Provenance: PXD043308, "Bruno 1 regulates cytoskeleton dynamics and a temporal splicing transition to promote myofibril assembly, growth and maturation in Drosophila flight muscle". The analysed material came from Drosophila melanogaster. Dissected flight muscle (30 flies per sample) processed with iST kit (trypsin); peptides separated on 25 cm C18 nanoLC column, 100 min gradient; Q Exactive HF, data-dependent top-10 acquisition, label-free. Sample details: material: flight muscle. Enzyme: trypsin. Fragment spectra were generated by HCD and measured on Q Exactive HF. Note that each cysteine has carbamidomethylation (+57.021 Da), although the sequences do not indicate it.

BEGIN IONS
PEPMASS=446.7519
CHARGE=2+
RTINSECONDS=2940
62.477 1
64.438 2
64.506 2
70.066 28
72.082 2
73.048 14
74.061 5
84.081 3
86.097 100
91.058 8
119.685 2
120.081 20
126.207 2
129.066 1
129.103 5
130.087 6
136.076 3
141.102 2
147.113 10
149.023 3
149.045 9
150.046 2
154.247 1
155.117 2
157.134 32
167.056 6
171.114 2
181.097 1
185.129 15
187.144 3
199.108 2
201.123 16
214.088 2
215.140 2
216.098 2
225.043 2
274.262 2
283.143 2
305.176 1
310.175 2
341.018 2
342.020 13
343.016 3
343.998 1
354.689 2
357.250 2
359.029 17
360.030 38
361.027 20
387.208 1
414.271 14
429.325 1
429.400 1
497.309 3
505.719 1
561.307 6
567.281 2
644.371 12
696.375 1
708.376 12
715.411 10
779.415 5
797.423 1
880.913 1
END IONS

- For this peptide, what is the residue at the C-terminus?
  K (lysine).

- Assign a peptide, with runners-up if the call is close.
  LAFM(ox)GPLK (prob. 0.99)

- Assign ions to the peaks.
  immonium P (70.066), immonium K-NH3 (84.081), immonium L/I (86.097), immonium F (120.081), y1-H2O+ (129.103), y1-NH3+ (130.087), y1+ (147.113), a2+ (157.134), b2+ (185.129), y6++ (354.689), y3+ (357.250), y4+ (414.271), y5-CH4SO+ (497.309), y5+ (561.307), y6+ (708.376), y7-CH4SO+ (715.411), y7+ (779.415)

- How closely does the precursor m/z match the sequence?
  The error is +0.5 ppm relative to the theoretical m/z of 446.7517.

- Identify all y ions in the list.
  y1, y3, y4, y5, y6 and y7.

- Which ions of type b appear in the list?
  b2.

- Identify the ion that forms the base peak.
  m/z 86.097 is due to immonium L/I, that is, the immonium ion of leucine or isoleucine.